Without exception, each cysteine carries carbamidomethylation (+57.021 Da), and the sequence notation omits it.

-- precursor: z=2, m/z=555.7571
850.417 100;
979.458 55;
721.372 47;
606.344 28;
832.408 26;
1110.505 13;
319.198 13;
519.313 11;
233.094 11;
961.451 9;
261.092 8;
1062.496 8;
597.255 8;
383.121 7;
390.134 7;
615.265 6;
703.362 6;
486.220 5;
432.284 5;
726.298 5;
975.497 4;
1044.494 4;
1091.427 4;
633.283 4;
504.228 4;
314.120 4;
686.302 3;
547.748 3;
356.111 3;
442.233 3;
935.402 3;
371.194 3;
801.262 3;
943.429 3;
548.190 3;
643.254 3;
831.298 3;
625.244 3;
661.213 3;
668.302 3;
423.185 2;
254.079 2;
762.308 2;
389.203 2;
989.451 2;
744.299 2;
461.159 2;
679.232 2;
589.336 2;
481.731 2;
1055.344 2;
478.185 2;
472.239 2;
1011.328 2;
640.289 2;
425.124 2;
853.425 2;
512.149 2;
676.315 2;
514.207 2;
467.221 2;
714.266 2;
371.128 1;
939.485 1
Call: MEEDSSLTAK (firm)
Calculated mass: 1109.4911 Da
Precursor error: +7.7 ppm
Cleavages seen: 7 of 9
Organism: Flavobacterium johnsoniae
Interpreted peaks: a2 at 233.09, b2 at 261.09, y3 at 319.20, internal-SSLT at 389.20, b3 at 390.13, y4 at 432.28, y5 at 519.31, y6 at 606.34, b6-H2O at 661.21, b6 at 679.23, y7-H2O at 703.36, y7 at 721.37, y8-H2O at 832.41, y8 at 850.42, y9-H2O at 961.45, y9 at 979.46, prec at 1110.51

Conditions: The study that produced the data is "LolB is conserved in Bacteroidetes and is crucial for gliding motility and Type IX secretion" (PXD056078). Organism(s): Flavobacterium johnsoniae. Proteolytic enzyme: trypsin. Measurements were performed with timsTOF Pro as the instrument.